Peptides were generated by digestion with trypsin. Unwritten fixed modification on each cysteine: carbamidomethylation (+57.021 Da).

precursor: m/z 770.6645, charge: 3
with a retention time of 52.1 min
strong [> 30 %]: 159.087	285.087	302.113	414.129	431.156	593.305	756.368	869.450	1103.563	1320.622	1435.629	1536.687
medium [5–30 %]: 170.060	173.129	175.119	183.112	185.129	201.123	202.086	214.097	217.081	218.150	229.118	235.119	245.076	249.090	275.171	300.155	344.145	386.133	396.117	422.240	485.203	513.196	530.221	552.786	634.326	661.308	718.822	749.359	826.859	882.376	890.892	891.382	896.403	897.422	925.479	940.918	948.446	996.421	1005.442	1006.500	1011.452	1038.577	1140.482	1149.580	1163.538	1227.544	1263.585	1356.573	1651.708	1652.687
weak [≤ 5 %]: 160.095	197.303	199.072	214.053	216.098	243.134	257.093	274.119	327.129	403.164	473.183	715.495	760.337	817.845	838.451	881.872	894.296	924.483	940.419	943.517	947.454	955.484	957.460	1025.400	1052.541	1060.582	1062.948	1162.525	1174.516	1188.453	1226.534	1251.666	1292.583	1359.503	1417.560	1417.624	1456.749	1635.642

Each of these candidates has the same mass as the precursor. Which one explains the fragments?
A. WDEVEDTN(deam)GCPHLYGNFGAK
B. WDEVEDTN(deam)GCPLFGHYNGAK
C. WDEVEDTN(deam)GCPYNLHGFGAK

A: WDEVEDTN(deam)GCPHLYGNFGAK.

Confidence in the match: very high, 98%
Labelled peaks:
- DT-H2O internal, 199.072
- y2-NH3, 201.123
- DT internal, 217.081
- y2, 218.150
- EV internal, 229.118
- PH internal, 235.119
- DE internal, 245.076
- a2, 274.119
- y3, 275.171
- b2, 302.113
- DEV internal, 344.145
- a3, 403.164
- y4, 422.240
- b3, 431.156
- b4, 530.221
- y6, 593.305
- y7, 756.368
- y14-NH3++, 760.337
- y15-NH3++, 817.845
- y8, 869.450
- y16-H2O++, 881.872
- y16-NH3++, 882.376
- y16++, 890.892
- y17++, 940.419
- y18-NH3++, 996.421
- y9, 1006.500
- y10, 1103.563
- y11, 1263.585
- y12, 1320.622
- y13, 1435.629
- y14, 1536.687
- y15, 1651.708